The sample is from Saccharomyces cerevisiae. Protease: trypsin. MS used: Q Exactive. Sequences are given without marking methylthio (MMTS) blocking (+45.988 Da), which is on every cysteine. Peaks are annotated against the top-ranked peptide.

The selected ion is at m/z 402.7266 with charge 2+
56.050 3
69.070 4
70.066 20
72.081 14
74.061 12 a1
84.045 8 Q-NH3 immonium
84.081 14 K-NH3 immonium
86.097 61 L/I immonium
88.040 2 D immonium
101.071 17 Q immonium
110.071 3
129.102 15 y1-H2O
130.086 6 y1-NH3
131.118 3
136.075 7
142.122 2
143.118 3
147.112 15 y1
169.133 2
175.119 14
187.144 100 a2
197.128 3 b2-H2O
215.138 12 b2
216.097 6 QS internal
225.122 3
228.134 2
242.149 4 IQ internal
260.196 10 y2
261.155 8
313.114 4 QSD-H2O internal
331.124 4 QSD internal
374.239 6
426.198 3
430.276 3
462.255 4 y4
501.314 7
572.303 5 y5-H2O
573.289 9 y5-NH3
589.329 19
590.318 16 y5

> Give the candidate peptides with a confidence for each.
  TIQSDIK - 0.98

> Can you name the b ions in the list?
b2.

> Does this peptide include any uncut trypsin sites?
Zero.

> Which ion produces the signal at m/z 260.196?
m/z 260.196: y2, the last 2 residues (IK), charge 1+.